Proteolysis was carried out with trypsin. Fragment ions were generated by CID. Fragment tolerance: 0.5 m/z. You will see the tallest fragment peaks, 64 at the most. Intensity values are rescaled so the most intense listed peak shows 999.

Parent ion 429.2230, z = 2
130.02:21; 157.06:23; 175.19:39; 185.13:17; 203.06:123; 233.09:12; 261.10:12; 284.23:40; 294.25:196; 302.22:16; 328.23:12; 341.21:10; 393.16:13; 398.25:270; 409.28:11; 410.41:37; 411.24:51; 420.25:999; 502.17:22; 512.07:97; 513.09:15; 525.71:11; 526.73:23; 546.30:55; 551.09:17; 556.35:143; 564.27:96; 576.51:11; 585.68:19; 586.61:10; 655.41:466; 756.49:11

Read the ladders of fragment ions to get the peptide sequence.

For the precursor at m/z 429.2230 in charge state 2+, the neutral mass is 856.431 Da.

y series, reading in from the C-terminus, initial value water plus a proton (19.018):
y2 294.25: +275.23 = a gap consistent with F + K/Q, or K/Q + M(+15.99)
y3 409.28: +115.03 = D
y4 556.35: +147.07 = F
y5 655.41: +99.06 = V
Last y ion to whole peptide (MH+): 202.03 = a gap consistent with A + M, or C + V, or D + S, or T + T

Reading the b ions from the N-terminus, with a proton (1.007) as the start:
b2 203.06: +202.05 = a gap consistent with A + M, or C + V, or D + S, or T + T
b 564.27: +361.21 = a gap that this step does not resolve
Step from the final b ion to the whole peptide (MH+ - H2O): 275.16 = a gap consistent with F + K/Q, or K/Q + M(+15.99)

Combined: [202.05 Da]VFD[275.23 Da]. These steps give only the mass of each gap.

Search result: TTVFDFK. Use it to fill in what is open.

202.05 = TT (calculated 202.095)
275.23 = FK (calculated 275.163)
Its calculated mass is 856.433 Da, and the precursor gives 856.431.

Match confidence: 0.99
Fragment matches:
mz,ion
294.25,y2
409.28,y3
556.35,y4
655.41,y5
203.06,b2
564.27,b5
130.02,y1-NH3
284.23,b3-H2O
546.30,b5-H2O
175.19,a2
420.25,precursor-H2O++